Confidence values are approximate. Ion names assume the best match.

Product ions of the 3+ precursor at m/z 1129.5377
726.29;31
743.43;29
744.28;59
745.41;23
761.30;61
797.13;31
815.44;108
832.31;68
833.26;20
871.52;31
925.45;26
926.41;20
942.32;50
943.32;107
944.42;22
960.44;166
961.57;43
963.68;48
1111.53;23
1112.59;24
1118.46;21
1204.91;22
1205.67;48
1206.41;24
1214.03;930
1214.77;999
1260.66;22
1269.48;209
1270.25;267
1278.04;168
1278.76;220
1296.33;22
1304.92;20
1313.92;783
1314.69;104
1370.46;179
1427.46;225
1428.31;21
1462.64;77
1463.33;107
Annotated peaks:
743.43,b7-H2O
761.30,b7
942.32,b9-H2O
943.32,b9-NH3
960.44,b9
961.57,b9 M+1
1214.03,y23++
1278.04,y24++
1313.92,y25++
1370.46,y26++
1427.46,y27++
1462.64,y28++
Hits:
  FDTVANLAQPGDW[Dioxidation]VVIELGHNDGGSLSTDNGR (very low, 35%)
  another sequence or form (moderate, 65%)
Precursor neutral mass: 3385.591 Da

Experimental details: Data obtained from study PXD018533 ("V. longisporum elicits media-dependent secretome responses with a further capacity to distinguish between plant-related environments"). Taxon: Verticillium longisporum. Sample conditions: strain: Vl43; material: culture supernatant (exoproteome); medium: simulated xylem medium; time: 4 days in test medium after 4 days pre-culture. The digest was prepared with trypsin. Acquisition details: instrument LTQ Orbitrap Velos, fragmentation CID. Fragment masses are of low resolution, good to about 0.5 m/z.